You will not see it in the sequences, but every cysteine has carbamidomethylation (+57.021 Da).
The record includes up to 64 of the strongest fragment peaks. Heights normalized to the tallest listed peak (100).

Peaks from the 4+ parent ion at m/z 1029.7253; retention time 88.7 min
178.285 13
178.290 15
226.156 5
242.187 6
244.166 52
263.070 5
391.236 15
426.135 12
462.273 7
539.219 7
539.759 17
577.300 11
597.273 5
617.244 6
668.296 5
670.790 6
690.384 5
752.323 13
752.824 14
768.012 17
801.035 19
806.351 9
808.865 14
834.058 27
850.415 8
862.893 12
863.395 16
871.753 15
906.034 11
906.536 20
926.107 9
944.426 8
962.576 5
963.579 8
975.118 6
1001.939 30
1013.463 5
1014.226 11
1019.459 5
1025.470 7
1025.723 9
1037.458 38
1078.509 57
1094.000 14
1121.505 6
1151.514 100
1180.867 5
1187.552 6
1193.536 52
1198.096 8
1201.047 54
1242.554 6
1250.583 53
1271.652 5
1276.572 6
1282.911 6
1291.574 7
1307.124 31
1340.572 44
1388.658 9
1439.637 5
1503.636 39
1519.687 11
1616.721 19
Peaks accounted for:
m/z 244.166: y2
m/z 391.236: y3
m/z 462.273: y4
m/z 577.300: y5
m/z 690.384: y6
m/z 850.415: y7
m/z 1078.509: y9
m/z 539.759: y9^2
m/z 1193.536: y10
m/z 597.273: y10^2
m/z 1340.572: y11
m/z 670.790: y11^2
m/z 1503.636: y12
m/z 752.323: y12^2
m/z 1616.721: y13
m/z 808.865: y13^2
m/z 1121.505: b10
m/z 806.351: b14^2
m/z 862.893: b15^2
m/z 944.426: b16^2
m/z 1001.939: b17^2
m/z 668.296: b17^3
m/z 1037.458: b18^2
m/z 1094.000: b19^2
m/z 1151.514: b20^2
m/z 768.012: b20^3
m/z 1201.047: b21^2
m/z 801.035: b21^3
m/z 1250.583: b22^2
m/z 834.058: b22^3
m/z 1307.124: b23^2
m/z 871.753: b23^3
m/z 1388.658: b24^2
m/z 926.107: b24^3
m/z 975.118: b25^3
m/z 1519.687: b26^2
m/z 1013.463: b26^3
m/z 1242.554: b32^3
m/z 1291.574: b33^3
m/z 226.156: y2-H2O
m/z 1276.572: y11-CH4SO
m/z 1439.637: y12-CH4SO
m/z 1187.552: y20-H2O^2
m/z 1025.470: precursor-NH3^4
m/z 263.070: M[Oxidation]D internal
m/z 426.135: YM[Oxidation]D internal
m/z 539.219: LYM[Oxidation]D internal
m/z 617.244: PMCLD internal
m/z 752.824: y12^2 13C
m/z 863.395: b15^2 13C
m/z 1025.723: precursor-NH3^4 13C
Candidates, best first:
1. TYLN[Ammonia-loss]GDHVTHPDFMLYDALDVVLYM[Oxidation]DPMCLDAFPK (confidence 60%)

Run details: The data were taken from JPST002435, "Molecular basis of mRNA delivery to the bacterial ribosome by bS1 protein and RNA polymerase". Species sampled: Escherichia coli. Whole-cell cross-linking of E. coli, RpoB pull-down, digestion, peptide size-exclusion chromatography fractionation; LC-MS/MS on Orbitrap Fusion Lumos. The sample: fraction: peptide SEC fraction 5. Protease used: trypsin. For these measurements the instrument was Orbitrap Fusion Lumos and fragmentation was done by HCD.